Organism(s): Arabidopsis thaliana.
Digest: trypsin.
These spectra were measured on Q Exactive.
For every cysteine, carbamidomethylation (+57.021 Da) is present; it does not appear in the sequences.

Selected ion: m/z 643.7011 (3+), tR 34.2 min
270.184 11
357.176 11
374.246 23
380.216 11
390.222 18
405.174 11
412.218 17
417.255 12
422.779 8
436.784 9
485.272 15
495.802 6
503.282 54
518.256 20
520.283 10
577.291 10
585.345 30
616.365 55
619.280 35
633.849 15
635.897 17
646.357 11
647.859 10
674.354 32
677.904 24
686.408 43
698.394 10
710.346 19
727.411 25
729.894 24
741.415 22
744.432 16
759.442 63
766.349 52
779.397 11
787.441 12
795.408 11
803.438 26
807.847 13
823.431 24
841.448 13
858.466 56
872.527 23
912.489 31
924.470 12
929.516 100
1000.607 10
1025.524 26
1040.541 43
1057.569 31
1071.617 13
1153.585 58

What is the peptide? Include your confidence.
* IKLFEQIQANQLENLK: 0.99

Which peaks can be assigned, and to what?
374.246 (y3) | 503.282 (y4) | 616.365 (y5) | 744.432 (y6) | 858.466 (y7) | 929.516 (y8) | 1057.569 (y9) | 759.442 (b6) | 872.527 (b7) | 1071.617 (b9) | 485.272 (y4-H2O) | 727.411 (y6-NH3) | 841.448 (y7-NH3) | 912.489 (y8-NH3) | 1040.541 (y9-NH3) | 520.283 (y9-H2O 2+) | 779.397 (y13-NH3 2+) | 741.415 (b6-H2O) | 357.176 (internal LEN)

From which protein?
Threonine--tRNA ligase, mitochondrial 1 (THRRS, O04630), residues 53 to 68.

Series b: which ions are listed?
b6, b7 and b9.

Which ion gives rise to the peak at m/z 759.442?
m/z 759.442 is labelled b6, which refers to the first 6 residues (IKLFEQ), charge 1+.